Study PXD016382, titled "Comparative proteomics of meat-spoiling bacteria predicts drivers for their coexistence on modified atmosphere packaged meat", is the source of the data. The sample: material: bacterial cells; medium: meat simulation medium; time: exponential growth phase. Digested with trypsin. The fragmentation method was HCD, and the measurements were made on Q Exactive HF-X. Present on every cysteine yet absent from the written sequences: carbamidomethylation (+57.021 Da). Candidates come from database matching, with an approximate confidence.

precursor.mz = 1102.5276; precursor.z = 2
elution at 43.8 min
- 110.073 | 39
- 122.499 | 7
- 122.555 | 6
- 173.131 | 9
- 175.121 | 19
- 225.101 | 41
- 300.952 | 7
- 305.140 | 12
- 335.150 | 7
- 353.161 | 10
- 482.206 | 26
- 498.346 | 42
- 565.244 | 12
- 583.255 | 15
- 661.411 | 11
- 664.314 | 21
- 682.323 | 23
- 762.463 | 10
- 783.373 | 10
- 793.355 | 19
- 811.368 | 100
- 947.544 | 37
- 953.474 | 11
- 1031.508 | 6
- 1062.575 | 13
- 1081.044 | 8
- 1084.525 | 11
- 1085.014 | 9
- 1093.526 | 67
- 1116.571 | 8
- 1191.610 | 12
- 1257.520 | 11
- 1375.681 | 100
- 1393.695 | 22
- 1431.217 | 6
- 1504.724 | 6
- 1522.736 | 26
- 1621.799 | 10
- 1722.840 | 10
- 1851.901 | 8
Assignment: HSQETVEW(ox)EDGQTYPLIR (90%)
Theoretical neutral mass: 2203.0182 Da
Bonds covered: 13 of 17
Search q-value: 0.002
Organism: Carnobacterium maltaromaticum
Neutral mass: 2203.041 Da
Fragment ions:
- 110.073 | 39 H immonium
- 122.499 | 7 none
- 122.555 | 6 none
- 173.131 | 9 none
- 175.121 | 19 y1
- 225.101 | 41 b2
- 300.952 | 7 none
- 305.140 | 12 none
- 335.150 | 7 b3-H2O
- 353.161 | 10 b3
- 482.206 | 26 b4
- 498.346 | 42 y4
- 565.244 | 12 b5-H2O
- 583.255 | 15 b5
- 661.411 | 11 y5
- 664.314 | 21 b6-H2O
- 682.323 | 23 b6
- 762.463 | 10 y6
- 783.373 | 10 a7
- 793.355 | 19 b7-H2O
- 811.368 | 100 b7
- 947.544 | 37 y8
- 953.474 | 11 none
- 1031.508 | 6 none
- 1062.575 | 13 y9
- 1081.044 | 8 none
- 1084.525 | 11 none
- 1085.014 | 9 none
- 1093.526 | 67 precursor-H2O²⁺
- 1116.571 | 8 none
- 1191.610 | 12 y10
- 1257.520 | 11 b10
- 1375.681 | 100 y11-H2O
- 1393.695 | 22 y11
- 1431.217 | 6 none
- 1504.724 | 6 y12-H2O
- 1522.736 | 26 y12
- 1621.799 | 10 y13
- 1722.840 | 10 none
- 1851.901 | 8 y15